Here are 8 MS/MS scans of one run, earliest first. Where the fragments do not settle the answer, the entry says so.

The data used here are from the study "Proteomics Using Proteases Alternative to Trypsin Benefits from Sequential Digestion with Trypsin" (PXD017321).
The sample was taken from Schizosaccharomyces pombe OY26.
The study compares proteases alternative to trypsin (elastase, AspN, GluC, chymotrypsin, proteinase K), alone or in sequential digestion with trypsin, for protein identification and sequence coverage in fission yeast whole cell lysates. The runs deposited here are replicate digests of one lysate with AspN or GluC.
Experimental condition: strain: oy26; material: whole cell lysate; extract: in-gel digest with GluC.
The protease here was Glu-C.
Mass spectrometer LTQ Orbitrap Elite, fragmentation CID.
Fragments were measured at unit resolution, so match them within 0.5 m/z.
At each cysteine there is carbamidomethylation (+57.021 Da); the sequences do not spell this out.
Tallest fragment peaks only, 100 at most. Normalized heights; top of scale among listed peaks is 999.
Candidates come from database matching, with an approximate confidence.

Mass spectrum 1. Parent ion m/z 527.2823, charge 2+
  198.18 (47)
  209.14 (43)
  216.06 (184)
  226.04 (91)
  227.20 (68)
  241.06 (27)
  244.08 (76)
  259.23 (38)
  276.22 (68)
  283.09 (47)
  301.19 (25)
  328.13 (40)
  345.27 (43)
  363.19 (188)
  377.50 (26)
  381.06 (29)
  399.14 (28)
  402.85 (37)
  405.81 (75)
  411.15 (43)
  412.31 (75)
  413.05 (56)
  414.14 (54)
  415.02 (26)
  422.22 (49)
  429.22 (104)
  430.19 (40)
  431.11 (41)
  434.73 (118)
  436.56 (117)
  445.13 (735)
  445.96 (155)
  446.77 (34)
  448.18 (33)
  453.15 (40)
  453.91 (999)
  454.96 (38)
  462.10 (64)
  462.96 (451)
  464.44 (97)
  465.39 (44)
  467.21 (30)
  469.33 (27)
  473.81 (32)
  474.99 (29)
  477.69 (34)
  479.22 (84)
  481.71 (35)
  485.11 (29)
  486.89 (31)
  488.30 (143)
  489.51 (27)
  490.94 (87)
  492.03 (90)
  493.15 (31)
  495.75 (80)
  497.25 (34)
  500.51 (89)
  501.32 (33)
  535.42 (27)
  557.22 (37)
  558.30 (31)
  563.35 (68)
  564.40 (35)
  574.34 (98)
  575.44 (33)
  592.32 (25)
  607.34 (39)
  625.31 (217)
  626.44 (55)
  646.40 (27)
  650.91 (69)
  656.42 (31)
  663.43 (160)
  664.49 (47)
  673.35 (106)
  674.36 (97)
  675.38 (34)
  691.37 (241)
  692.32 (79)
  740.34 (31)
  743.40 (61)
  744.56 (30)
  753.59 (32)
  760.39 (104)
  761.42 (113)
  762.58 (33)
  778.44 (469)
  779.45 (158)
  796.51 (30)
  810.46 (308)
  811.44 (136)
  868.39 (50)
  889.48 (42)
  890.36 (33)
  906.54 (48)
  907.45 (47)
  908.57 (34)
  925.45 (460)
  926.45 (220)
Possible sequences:
1) KDGKYVSKE (confident, 99%)
PTMs: none | Protein's organism: Schizosaccharomyces pombe | Precursor neutral mass: 1052.550 Da
Ions assigned: 216.06 [a2] | 226.04 [b2-H2O] | 244.08 [b2] | 276.22 [y2] | 283.09 [b3-H2O] | 301.19 [b3] | 363.19 [y3] | 429.22 [b4] | 430.19 [b4 isotope] | 453.91 [b8++] | 574.34 [b5-H2O] | 575.44 [b5-H2O isotope] | 592.32 [b5] | 607.34 [y5-H2O] | 625.31 [y5] | 626.44 [y5 isotope] | 673.35 [b6-H2O] | 691.37 [b6] | 692.32 [b6 isotope] | 760.39 [b7-H2O] | 761.42 [b7-NH3] | 762.58 [b7-NH3 isotope] | 778.44 [b7] | 779.45 [b7 isotope] | 810.46 [y7] | 811.44 [y7 isotope] | 889.48 [b8-NH3] | 906.54 [b8] | 925.45 [y8] | 926.45 [y8 isotope]

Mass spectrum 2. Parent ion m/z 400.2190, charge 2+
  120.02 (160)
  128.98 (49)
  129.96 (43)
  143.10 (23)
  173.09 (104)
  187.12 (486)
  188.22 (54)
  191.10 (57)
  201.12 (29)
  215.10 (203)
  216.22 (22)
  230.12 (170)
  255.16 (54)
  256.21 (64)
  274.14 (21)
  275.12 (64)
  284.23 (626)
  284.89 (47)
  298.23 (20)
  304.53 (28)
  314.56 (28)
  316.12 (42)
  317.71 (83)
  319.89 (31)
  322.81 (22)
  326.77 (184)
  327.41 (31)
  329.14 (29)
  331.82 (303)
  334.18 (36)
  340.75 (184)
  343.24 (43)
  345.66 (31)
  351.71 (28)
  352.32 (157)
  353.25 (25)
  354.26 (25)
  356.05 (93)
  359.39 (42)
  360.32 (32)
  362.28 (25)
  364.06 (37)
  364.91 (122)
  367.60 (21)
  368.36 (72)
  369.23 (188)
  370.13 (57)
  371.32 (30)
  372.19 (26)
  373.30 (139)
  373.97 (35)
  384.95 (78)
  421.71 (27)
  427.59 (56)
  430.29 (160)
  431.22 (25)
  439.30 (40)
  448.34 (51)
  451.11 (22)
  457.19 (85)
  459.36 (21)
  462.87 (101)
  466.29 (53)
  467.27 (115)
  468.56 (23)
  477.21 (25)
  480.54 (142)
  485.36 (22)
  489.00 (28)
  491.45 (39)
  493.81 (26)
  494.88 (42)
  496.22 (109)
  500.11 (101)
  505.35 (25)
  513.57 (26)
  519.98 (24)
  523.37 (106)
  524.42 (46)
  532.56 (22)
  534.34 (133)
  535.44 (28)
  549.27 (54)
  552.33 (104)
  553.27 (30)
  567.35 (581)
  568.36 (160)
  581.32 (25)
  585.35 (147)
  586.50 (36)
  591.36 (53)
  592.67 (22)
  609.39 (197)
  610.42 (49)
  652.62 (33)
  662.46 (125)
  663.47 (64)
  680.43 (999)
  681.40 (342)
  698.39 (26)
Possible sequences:
1) TIHSLGAT (confident, 99%)
PTMs: none | Protein's organism: Schizosaccharomyces pombe | Precursor neutral mass: 798.423 Da
Ions assigned: 120.02 [y1] | 173.09 [y2-H2O] | 187.12 [a2] | 191.10 [y2] | 215.10 [b2] | 230.12 [y3-H2O] | 284.23 [y6-H2O++] | 334.18 [b3-H2O] | 340.75 [b7++ or y7-H2O++] | 343.24 [y4-H2O] | 352.32 [b3] | 353.25 [b3 isotope] | 430.29 [y5-H2O] | 431.22 [y5-H2O isotope] | 439.30 [b4] | 448.34 [y5] | 534.34 [b5-H2O] | 535.44 [b5-H2O isotope] | 552.33 [b5] | 553.27 [b5 isotope] | 585.35 [y6] | 586.50 [y6 isotope] | 591.36 [b6-H2O] | 609.39 [b6] | 610.42 [b6 isotope] | 662.46 [b7-H2O] | 663.47 [b7-H2O isotope] | 680.43 [b7] | 681.40 [b7 isotope] | 698.39 [y7]

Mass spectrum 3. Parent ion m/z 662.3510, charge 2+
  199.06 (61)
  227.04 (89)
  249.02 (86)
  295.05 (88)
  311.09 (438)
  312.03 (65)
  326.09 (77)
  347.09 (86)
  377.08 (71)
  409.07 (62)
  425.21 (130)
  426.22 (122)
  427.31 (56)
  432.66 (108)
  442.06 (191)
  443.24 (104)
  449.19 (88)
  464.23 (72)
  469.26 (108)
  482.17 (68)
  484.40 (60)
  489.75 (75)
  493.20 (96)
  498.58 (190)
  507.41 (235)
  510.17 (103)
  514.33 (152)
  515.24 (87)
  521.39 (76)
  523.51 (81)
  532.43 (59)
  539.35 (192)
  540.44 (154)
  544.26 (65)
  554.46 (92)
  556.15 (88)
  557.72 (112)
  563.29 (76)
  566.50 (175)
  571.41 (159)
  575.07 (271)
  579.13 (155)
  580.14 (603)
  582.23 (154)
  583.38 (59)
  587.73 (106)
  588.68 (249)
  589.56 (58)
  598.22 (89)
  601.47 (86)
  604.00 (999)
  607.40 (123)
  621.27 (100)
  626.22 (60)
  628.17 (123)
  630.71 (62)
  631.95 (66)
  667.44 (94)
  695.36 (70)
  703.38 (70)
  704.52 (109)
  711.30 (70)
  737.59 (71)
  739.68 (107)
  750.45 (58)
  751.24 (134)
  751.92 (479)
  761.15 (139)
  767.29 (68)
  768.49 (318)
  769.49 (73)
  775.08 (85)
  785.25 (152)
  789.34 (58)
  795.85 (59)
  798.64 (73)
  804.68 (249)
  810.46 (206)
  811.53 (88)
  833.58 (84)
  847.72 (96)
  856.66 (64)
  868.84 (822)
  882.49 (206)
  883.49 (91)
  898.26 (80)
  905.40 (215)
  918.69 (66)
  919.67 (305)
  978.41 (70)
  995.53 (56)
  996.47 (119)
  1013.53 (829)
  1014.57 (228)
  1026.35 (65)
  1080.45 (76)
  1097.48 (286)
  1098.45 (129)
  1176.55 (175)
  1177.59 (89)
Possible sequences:
1) LLAKIQTNMYE (confident, 99%)
PTMs: none | Protein's organism: Schizosaccharomyces pombe | Precursor neutral mass: 1322.687 Da
Ions assigned: 199.06 [a2] | 227.04 [b2] | 311.09 [y2] | 426.22 [b4] | 442.06 [y3] | 521.39 [b5-H2O] | 539.35 [b5] | 556.15 [y4] | 667.44 [b6] | 750.45 [b7-H2O] | 767.29 [y6-H2O] | 768.49 [b7] | 769.49 [b7 isotope] | 785.25 [y6] | 882.49 [b8] | 883.49 [b8 isotope] | 898.26 [y7] | 995.53 [b9-H2O] | 996.47 [b9-NH3] | 1013.53 [b9] | 1014.57 [b9 isotope] | 1026.35 [y8] | 1080.45 [y9-NH3] | 1097.48 [y9] | 1098.45 [y9 isotope] | 1176.55 [b10] | 1177.59 [b10 isotope]

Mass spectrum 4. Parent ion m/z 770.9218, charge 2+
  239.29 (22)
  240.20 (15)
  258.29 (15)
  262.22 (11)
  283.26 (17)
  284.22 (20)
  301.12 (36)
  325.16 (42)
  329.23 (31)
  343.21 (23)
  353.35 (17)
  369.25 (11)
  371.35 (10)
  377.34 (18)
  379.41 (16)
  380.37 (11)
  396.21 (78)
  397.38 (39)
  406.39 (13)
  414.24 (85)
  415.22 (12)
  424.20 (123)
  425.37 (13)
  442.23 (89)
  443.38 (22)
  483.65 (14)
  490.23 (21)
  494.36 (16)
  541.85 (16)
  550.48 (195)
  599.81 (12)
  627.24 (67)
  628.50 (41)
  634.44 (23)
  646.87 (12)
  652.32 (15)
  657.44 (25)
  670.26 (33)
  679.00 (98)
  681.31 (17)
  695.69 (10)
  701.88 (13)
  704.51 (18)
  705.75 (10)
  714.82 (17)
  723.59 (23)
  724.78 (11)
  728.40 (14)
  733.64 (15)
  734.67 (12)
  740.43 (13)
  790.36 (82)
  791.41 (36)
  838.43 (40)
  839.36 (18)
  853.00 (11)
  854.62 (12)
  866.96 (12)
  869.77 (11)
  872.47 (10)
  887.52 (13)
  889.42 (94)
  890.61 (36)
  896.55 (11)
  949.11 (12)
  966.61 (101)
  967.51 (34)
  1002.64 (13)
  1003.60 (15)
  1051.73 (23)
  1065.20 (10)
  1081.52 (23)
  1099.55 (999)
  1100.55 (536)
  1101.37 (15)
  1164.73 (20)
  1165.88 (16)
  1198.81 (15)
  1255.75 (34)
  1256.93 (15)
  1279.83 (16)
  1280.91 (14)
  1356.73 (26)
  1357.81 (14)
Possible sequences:
1) LATGVPIVYHLDKD (confident, 99%)
PTMs: none | Protein's organism: Schizosaccharomyces pombe | Precursor neutral mass: 1539.829 Da
Ions assigned: 325.16 [b4-H2O] | 343.21 [b4] | 414.24 [a5] | 424.20 [b5-H2O] | 425.37 [b5-H2O isotope] | 442.23 [b5] | 443.38 [b5 isotope] | 490.23 [y4] | 550.48 [y9++] | 627.24 [y5] | 628.50 [y11++] | 634.44 [b7-H2O] | 679.00 [y12++] | 790.36 [y6] | 791.41 [y6 isotope] | 889.42 [y7] | 890.61 [y7 isotope] | 1051.73 [b10] | 1081.52 [y9-H2O] | 1099.55 [y9] | 1100.55 [y9 isotope] | 1255.75 [y11] | 1256.93 [y11 isotope] | 1356.73 [y12] | 1357.81 [y12 isotope]

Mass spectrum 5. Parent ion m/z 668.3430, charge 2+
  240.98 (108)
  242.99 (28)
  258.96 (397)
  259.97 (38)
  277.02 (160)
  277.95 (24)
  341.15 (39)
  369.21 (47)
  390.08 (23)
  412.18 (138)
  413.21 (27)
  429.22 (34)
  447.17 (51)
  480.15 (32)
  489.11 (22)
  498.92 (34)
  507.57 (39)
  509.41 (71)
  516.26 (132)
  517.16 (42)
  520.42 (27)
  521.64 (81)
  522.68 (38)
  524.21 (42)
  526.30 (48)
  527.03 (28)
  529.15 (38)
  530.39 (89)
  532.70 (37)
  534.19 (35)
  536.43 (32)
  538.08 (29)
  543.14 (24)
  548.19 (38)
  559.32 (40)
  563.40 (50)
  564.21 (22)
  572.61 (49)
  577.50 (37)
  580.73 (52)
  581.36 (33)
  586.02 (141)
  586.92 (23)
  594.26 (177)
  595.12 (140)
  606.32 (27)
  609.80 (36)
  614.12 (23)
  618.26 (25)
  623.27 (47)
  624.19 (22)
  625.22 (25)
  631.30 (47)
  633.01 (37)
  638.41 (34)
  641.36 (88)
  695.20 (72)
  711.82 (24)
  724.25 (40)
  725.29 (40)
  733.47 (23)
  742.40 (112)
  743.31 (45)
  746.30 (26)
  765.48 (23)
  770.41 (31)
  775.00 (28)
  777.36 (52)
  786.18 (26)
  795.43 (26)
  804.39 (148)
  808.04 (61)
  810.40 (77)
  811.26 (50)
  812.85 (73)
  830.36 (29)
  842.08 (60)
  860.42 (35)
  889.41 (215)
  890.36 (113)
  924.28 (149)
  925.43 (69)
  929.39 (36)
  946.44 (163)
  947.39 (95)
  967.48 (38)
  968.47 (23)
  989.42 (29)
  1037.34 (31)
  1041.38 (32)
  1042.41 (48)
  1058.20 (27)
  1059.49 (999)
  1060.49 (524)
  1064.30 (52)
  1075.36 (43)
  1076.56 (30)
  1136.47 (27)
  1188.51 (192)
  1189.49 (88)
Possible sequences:
1) AKVINDTFGIEE (confident, 99%)
PTMs: none | Precursor neutral mass: 1334.671 Da
Ions assigned: 258.96 [y2-H2O] | 277.02 [y2] | 390.08 [y3] | 412.18 [b4] | 413.21 [b4 isotope] | 447.17 [y4] | 526.30 [b5] | 530.39 [b10++] | 594.26 [y5] | 623.27 [b6-H2O] | 641.36 [b6] | 695.20 [y6] | 724.25 [b7-H2O] | 725.29 [b7-NH3] | 742.40 [b7] | 743.31 [b7 isotope] | 889.41 [b8] | 890.36 [b8 isotope] | 924.28 [y8] | 925.43 [y8 isotope] | 929.39 [b9-NH3] | 946.44 [b9] | 947.39 [b9 isotope] | 1037.34 [y9] | 1059.49 [b10] | 1060.49 [b10 isotope] | 1136.47 [y10] | 1188.51 [b11] | 1189.49 [b11 isotope]

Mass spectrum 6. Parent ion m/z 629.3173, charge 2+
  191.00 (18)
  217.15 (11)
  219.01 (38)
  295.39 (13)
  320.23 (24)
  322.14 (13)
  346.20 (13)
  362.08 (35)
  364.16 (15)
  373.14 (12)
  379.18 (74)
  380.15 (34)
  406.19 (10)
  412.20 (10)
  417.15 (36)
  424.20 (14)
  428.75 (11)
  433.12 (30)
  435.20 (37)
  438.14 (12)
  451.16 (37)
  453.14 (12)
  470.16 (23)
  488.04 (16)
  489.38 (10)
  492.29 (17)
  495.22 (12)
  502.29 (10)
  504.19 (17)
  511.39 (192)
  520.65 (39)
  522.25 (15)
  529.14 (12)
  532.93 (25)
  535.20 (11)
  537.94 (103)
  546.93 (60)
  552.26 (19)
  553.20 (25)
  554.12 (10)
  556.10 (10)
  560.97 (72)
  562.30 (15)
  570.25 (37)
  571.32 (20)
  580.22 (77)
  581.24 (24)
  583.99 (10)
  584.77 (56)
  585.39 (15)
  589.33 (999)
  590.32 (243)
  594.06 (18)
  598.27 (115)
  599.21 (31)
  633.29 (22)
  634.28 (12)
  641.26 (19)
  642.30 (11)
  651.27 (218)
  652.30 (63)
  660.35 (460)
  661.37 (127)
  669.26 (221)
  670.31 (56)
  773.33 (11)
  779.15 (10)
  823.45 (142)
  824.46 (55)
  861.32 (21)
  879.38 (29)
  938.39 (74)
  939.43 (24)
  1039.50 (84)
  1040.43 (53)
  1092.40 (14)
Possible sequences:
1) AFTDYAPLGRF (confident, 99%)
PTMs: none | Precursor neutral mass: 1256.620 Da
Ions assigned: 219.01 [b2] | 320.23 [b3] | 362.08 [y3-NH3] | 379.18 [y3] | 417.15 [b4-H2O] | 435.20 [b4] | 511.39 [y9-H2O++] | 537.94 [b10-H2O++] | 570.25 [a5] | 580.22 [b5-H2O] | 589.33 [y5] | 590.32 [y5 isotope] | 598.27 [b5] | 599.21 [b5 isotope] | 651.27 [b6-H2O] | 652.30 [b6-H2O isotope] | 660.35 [y6] | 661.37 [y6 isotope] | 669.26 [b6] | 670.31 [b6 isotope] | 823.45 [y7] | 824.46 [y7 isotope] | 861.32 [b8-H2O] | 879.38 [b8] | 938.39 [y8] | 939.43 [y8 isotope] | 1039.50 [y9] | 1040.43 [y9 isotope]

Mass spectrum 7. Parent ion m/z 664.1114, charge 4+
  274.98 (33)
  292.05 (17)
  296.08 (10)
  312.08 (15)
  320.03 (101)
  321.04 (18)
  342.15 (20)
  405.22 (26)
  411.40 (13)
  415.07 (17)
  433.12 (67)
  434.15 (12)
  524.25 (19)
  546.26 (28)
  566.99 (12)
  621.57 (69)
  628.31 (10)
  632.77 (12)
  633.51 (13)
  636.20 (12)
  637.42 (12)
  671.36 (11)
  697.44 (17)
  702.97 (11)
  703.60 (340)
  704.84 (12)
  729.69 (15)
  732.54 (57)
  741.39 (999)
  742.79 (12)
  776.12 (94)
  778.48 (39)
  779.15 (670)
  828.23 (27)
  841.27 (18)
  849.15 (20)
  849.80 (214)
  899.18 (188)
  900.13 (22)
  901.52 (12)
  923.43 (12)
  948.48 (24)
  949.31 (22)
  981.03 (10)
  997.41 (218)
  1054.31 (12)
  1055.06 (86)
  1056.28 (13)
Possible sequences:
1) N[Deamidated]GFILDPVVFSPQHTVGDVLKIKE (probable, 95%)
PTMs: deamidation on N1 | Protein's organism: Schizosaccharomyces pombe | Precursor neutral mass: 2652.416 Da
Ions assigned: 320.03 [b3] | 405.22 [a4] | 433.12 [b4] | 434.15 [b4 isotope] | 546.26 [b5] | 703.60 [y19+++] | 732.54 [y13++] | 741.39 [y20+++] | 776.12 [y14++] | 779.15 [y21+++] | 849.80 [y15++] | 899.18 [y16++] | 948.48 [y17++] | 997.41 [y18++] | 1055.06 [y19++]

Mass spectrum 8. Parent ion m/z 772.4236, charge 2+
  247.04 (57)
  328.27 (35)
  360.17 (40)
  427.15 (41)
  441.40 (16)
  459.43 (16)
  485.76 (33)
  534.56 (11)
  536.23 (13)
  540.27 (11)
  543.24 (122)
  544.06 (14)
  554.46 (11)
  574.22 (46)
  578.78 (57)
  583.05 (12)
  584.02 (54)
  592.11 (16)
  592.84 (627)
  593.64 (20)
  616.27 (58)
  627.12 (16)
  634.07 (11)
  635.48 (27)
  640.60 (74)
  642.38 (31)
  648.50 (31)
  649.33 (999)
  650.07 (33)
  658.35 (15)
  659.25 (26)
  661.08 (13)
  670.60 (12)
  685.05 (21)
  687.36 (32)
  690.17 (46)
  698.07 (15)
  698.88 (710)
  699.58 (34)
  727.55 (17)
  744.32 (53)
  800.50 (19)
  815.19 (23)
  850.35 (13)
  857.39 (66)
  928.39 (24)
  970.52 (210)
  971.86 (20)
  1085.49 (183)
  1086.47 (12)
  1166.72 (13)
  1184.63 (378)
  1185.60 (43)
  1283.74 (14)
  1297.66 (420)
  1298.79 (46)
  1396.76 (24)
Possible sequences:
1) [Delta:H(2)C(2)]-KM[Oxidation]NSLQLLDVLVE (likely, 65%)
2) something unlisted (unlikely, 35%)
Precursor neutral mass: 1542.833 Da
Ions assigned: 247.04 [y2] | 360.17 [y3] | 485.76 [b8++] | 543.24 [b9++] | 574.22 [y5] | 592.84 [b10++] | 616.27 [b5] | 649.33 [b11++] | 687.36 [y6] | 698.88 [b12++] | 744.32 [b6] | 857.39 [b7] | 928.39 [y8] | 970.52 [b8] | 1085.49 [b9] | 1086.47 [b9 isotope] | 1184.63 [b10] | 1185.60 [b10 isotope] | 1297.66 [b11] | 1298.79 [b11 isotope] | 1396.76 [b12]